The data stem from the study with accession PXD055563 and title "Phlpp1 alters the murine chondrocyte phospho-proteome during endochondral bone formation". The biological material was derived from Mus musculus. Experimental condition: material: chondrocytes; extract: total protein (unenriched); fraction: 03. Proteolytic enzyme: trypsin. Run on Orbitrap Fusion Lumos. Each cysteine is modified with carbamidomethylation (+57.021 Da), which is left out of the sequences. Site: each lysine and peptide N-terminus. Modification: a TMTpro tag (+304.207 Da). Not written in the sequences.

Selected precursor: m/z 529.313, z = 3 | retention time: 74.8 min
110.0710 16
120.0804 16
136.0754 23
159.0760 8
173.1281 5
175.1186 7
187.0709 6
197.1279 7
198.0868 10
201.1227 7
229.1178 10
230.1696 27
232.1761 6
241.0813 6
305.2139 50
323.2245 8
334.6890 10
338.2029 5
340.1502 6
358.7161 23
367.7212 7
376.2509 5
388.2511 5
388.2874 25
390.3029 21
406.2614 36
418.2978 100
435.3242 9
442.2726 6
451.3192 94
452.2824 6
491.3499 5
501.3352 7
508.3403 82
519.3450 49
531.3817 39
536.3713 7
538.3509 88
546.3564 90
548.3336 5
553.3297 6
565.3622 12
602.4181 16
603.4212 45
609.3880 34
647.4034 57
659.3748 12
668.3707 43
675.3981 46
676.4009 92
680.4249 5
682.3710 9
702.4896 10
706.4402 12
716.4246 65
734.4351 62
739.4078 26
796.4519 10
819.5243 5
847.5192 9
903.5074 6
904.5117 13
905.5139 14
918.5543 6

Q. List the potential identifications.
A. TLQSLACGK, 0.99

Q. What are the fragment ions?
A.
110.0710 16 none
120.0804 16 none
136.0754 23 none
159.0760 8 none
173.1281 5 none
175.1186 7 none
187.0709 6 none
197.1279 7 none
198.0868 10 none
201.1227 7 none
229.1178 10 none
230.1696 27 none
232.1761 6 none
241.0813 6 none
305.2139 50 intact tag
323.2245 8 none
334.6890 10 y3^2
338.2029 5 none
340.1502 6 none
358.7161 23 none
367.7212 7 none
376.2509 5 none
388.2511 5 none
388.2874 25 none
390.3029 21 none
406.2614 36 b1
418.2978 100 none
435.3242 9 none
442.2726 6 none
451.3192 94 y1
452.2824 6 none
491.3499 5 a2
501.3352 7 b2-18
508.3403 82 y2
519.3450 49 b2
531.3817 39 none
536.3713 7 none
538.3509 88 none
546.3564 90 none
548.3336 5 none
553.3297 6 none
565.3622 12 none
602.4181 16 none
603.4212 45 none
609.3880 34 none
647.4034 57 b3
659.3748 12 none
668.3707 43 y3
675.3981 46 none
676.4009 92 none
680.4249 5 none
682.3710 9 none
702.4896 10 none
706.4402 12 a4
716.4246 65 b4-18
734.4351 62 b4
739.4078 26 y4
796.4519 10 none
819.5243 5 a5
847.5192 9 b5
903.5074 6 none
904.5117 13 none
905.5139 14 none
918.5543 6 b6
Probable co-eluting peptide: LQELDAASK/3 at m/z 528.31, with 538.35 = y2, 546.36 = b2, 609.39 = y3, 675.40 = b3, 680.42 = y4, 903.51 = b5